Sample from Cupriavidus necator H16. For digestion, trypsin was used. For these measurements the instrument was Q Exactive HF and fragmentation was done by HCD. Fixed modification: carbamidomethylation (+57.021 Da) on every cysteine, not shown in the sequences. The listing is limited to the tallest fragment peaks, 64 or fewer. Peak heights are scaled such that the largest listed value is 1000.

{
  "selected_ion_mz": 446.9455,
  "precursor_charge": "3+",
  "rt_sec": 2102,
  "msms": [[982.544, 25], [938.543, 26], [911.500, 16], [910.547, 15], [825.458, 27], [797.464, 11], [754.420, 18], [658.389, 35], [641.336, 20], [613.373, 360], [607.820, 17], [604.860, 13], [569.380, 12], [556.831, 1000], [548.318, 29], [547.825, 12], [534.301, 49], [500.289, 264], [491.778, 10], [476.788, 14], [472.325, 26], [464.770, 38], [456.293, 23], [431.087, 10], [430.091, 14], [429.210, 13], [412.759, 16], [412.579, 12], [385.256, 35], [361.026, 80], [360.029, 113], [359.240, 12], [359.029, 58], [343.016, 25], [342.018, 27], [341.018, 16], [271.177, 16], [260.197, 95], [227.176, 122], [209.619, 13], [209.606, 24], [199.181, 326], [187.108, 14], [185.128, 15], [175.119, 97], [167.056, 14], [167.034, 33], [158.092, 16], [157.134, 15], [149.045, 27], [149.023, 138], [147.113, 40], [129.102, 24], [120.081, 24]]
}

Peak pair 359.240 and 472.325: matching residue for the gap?
Here the gap is 113.085, a match for leucine or isoleucine (L/I) with its residue mass of 113.084.

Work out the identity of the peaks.
mz,ion
157.134,int. IA-CO
158.092,y1-NH3
175.119,y1
185.128,int. IA
199.181,a2
227.176,b2
271.177,y2-NH3
359.240,y3
464.770,y8(2+)
472.325,y4
491.778,y9-NH3(2+)
500.289,y9(2+)
547.825,y10-H2O(2+)
548.318,y10-NH3(2+)
556.831,y10(2+)
604.860,y11-NH3(2+)
613.373,y11(2+)
658.389,y6
797.464,y7-NH3
911.500,y8-NH3
982.544,y9-NH3

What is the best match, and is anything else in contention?
ILIANRGEIALR
Reliability: 95%